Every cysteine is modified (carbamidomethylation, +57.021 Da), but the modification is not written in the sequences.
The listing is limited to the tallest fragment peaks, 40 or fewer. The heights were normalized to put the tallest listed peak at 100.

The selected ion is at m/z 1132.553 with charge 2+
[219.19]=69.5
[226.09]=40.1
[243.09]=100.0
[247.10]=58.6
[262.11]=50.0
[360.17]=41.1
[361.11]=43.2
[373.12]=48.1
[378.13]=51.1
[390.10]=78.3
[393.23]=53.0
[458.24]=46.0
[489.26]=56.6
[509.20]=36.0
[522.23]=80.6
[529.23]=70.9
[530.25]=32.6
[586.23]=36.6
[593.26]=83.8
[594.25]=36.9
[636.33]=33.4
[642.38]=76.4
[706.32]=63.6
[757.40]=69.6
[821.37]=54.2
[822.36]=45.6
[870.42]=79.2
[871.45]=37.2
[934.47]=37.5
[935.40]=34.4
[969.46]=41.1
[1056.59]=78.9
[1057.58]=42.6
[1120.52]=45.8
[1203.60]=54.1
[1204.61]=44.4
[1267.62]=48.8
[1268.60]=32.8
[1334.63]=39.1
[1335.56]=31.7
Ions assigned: 393.23 -> y3 +M[Oxidation]VK, 522.23 -> y4 +E, 593.26 -> y5 +A, 706.32 -> y6 +L, 821.37 -> y7 +D, 934.47 -> y8 +L, 1120.52 -> y10 +SV, 1267.62 -> y11 +F, 247.10 -> b2 +VF, 361.11 -> b3 +N, 489.26 -> b4 +Q, 636.33 -> b5 +F, 219.19 -> a2, 969.46 -> a8, 594.25 -> y5 M+1, 1268.60 -> y11 M+1
Potential peptides:
1) VFNQFTEMFSVLDLAEM[Oxidation]VK - very high
Molecular formula: C103H158N22O31S2 | Intensity explained: 40% | Bond coverage: 12 of 18 | Protein: UDP-sulfoquinovose synthase (Tery_0398, Q119G0) | Residues: 294-312

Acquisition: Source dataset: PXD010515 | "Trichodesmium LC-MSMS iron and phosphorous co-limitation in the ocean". Sampled organism(s): Trichodesmium erythraeum IMS101. Experimental condition: strain: IMS101. Digestion enzyme: trypsin. The spectra were recorded on Orbitrap Fusion. Low-resolution MS/MS; allow 0.5 m/z on fragment masses.